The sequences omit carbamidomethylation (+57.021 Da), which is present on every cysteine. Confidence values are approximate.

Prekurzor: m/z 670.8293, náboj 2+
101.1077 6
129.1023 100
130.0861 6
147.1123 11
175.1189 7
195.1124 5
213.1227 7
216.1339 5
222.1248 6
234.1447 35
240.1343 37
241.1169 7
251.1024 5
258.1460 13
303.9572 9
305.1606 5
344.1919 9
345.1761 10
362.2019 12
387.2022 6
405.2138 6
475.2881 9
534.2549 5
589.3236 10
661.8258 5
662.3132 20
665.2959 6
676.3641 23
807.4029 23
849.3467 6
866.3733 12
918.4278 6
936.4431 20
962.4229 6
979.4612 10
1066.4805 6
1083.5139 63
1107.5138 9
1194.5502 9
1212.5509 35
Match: KEFEMSNLQSK 99%
Modifications: none
Elemental formula: C57H93N15O20S
Theoretical neutral mass: 1339.6442 Da
Error: -0.1 ppm
Share of listed intensity explained: 93%
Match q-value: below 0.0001
Observed mass: 1339.644 Da
Labelled peaks: y1-18 (129.1023), y9 (1083.5139), b2-18 (240.1343), y2 (234.1447), y10 (1212.5509), y6 (676.3641), y7 (807.4029), y8 (936.4431), parent-17^2+ (662.3132), b2 (258.1460), y3 (362.2019), b7 (866.3733), y1 (147.1123), y3-17 (345.1761), b8 (979.4612), y5 (589.3236), y4 (475.2881), b10 (1194.5502), y3-18 (344.1919), b9 (1107.5138), b2-17 (241.1169), y1-17 (130.0861), a1 (101.1077), b5 (665.2959), b8-17 (962.4229), b3 (405.2138), b3-18 (387.2022), y8-18 (918.4278), b7-17 (849.3467), y9-17 (1066.4805), parent-18^2+ (661.8258), b4 (534.2549), y2-18 (216.1339)

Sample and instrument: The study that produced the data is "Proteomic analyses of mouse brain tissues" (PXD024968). This sample is of Mus musculus origin. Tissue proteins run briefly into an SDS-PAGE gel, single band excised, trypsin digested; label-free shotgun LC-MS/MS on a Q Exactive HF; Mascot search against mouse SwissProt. The peptides come from proteins digested with trypsin. Acquisition: HCD on Q Exactive HF.